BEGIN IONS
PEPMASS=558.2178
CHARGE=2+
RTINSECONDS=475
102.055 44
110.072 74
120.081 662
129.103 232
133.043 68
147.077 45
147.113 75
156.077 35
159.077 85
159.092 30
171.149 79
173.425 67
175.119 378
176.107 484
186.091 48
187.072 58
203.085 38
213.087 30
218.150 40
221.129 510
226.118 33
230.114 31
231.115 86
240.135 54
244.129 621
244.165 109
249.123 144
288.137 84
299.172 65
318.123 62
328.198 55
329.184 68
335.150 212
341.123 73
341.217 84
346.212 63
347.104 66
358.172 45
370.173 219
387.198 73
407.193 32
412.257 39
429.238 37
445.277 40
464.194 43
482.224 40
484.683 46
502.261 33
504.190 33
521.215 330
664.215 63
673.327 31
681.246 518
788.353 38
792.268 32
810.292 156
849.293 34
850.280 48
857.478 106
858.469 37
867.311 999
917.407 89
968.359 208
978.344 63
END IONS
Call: FTGEC[Carbamidomethyl]GEC[Carbamidomethyl]R (0.99)
Modified residues: carbamidomethylation on C5 and carbamidomethylation on C8 | Chemical formula: C43H66N14O17S2 | Calculated mass: 1114.4172 Da | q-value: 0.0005 | Peptide ends: one end was not made by the enzyme | Order not fixed by the main ion series: none
Ion assignments: 102.06 imm E | 120.08 imm F | 133.04 imm C(cam) | 159.08 internal TG | 175.12 y1 | 187.07 internal GE | 221.13 a2 | 231.12 b2-H2O | 249.12 b2 | 288.14 b3-H2O | 318.12 y2-NH3 | 335.15 y2 | 341.12 y5^2 | 347.10 internal GEC[Carbamidomethyl] | 464.19 y3 | 484.68 y8^2 | 504.19 y4-NH3 | 521.22 y4 | 664.22 y5-NH3 | 681.25 y5 | 810.29 y6 | 849.29 y7-H2O | 850.28 y7-NH3 | 867.31 y7 | 968.36 y8

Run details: Biological source: Arabidopsis thaliana. Protein cleavage by trypsin. MS2 spectra: HCD, acquired on Q Exactive.